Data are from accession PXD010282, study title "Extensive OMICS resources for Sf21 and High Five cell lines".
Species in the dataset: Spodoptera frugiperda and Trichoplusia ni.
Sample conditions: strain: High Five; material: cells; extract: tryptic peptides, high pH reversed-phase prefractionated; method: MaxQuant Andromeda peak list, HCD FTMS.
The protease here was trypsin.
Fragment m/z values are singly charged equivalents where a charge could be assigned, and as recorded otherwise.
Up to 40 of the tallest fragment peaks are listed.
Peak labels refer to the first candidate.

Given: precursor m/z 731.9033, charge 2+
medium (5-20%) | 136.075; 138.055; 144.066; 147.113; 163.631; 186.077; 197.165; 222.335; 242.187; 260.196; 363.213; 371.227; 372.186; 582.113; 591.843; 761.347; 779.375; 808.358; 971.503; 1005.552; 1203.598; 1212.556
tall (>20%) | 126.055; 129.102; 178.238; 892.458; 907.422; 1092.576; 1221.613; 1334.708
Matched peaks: y1-H2O+ at 129.102, y1+ at 147.113, b2+ at 242.187, y2+ at 260.196, b3+ at 371.227, y7+ at 779.375, y8+ at 892.458, y9+ at 1005.552, y10+ at 1092.576, b11+ at 1203.598, y11+ at 1221.613, y12+ at 1334.708
Ranked matches: {"KIESLLSDSTELK": 0.99}
Modified residues: none; Chemical formula: C63H111N15O24; Matched intensity: 61%; Observed mass: 1461.792 Da; Order taken from the database: S7-E11